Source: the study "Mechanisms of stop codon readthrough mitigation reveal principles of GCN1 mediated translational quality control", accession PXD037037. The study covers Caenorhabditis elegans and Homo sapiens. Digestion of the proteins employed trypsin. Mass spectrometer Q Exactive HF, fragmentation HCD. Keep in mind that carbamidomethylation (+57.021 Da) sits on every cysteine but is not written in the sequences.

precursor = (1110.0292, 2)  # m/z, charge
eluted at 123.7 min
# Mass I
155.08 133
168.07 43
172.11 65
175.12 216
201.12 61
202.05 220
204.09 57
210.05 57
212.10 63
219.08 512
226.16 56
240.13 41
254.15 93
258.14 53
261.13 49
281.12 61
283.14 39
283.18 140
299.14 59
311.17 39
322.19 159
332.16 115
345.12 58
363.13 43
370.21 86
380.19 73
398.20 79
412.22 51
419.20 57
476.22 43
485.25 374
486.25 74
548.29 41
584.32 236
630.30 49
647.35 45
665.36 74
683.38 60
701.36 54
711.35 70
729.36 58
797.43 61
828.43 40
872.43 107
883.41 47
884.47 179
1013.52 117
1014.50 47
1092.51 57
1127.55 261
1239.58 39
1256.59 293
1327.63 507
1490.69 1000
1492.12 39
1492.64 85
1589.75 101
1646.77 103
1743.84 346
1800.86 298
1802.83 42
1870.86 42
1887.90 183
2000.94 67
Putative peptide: AM(ox)LSGPGVYAENESNVVYFR
Confidence: 0.99
Next best: none in contention
Modifications: oxidation on M2
Monoisotopic mass: 2218.0365 Da
Intensity explained: 80%
Backbone bonds with an ion: 18 of 19
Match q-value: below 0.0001
Protein match: Elongin-C (elc-1, Q9BKS1)
Residues: 56-75
Protein's organism: Caenorhabditis elegans
Residues whose order the peaks leave open: A1-M2
Explained peaks: 175.12 y1, 322.19 y2, 485.25 y3, 584.32 y4, 683.38 y5, 797.43 y6, 884.47 y7, 1013.52 y8, 1127.55 y9, 1256.59 y10, 1327.63 y11, 1490.69 y12, 1589.75 y13, 1646.77 y14, 1743.84 y15, 872.43 y15^2, 1800.86 y16, 1887.90 y17, 2000.94 y18, 219.08 b2, 332.16 b3, 419.20 b4, 476.22 b5, 630.30 b7, 729.36 b8, 1092.51 b11, 1239.58 y10-NH3, 1870.86 y17-NH3, 155.08 b2-CH4SO, 412.22 b5-CH4SO, 711.35 b8-H2O, 828.43 b9-CH4SO, 701.36 a8, 201.12 internal LS, 212.10 internal GPG, 240.13 internal LSG-H2O, 254.15 internal PGV, 258.14 internal LSG, 261.13 internal M(ox)L, 299.14 internal SGPG, 311.17 internal GPGV